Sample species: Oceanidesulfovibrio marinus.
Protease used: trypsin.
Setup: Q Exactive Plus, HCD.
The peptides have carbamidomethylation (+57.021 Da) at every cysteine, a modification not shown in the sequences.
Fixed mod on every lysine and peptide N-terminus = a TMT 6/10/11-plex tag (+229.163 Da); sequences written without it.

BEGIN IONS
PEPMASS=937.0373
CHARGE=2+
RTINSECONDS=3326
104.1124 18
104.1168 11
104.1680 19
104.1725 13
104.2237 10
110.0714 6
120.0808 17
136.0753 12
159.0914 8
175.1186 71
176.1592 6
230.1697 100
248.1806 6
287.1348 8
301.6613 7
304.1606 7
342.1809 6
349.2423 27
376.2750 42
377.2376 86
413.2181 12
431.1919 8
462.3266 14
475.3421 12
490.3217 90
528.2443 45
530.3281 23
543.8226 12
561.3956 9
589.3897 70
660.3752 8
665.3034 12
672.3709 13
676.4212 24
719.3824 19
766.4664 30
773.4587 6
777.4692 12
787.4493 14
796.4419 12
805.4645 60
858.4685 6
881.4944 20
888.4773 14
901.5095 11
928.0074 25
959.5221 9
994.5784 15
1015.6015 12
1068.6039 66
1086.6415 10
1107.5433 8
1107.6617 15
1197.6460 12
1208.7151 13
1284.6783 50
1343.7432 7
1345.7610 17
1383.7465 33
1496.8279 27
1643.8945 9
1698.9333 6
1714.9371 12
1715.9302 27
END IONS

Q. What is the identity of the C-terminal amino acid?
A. R, arginine.

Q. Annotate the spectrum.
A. 175.1186 -> y1 +R | 304.1606 -> y2 +E | 530.3281 -> y4 +LI | 858.4685 -> y7 +AQE | 1068.6039 -> y9 +PL | 1197.6460 -> y10 +E | 1284.6783 -> y11 +S | 1383.7465 -> y12 +V | 1496.8279 -> y13 +L | 377.2376 -> b1 +F | 490.3217 -> b2 +L | 589.3897 -> b3 +V | 676.4212 -> b4 +S | 805.4645 -> b5 +E | 1015.6015 -> b7 +PL | 1086.6415 -> b8 +A | 1343.7432 -> b10 +QE | 287.1348 -> y2-17 | 787.4493 -> b5-18 | 349.2423 -> a1 | 462.3266 -> a2 | 561.3956 -> a3 | 777.4692 -> a5 | 120.0808 -> imm F | 230.1697 -> tag ion

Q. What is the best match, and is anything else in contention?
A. FLVSEPLAQELIER (0.99)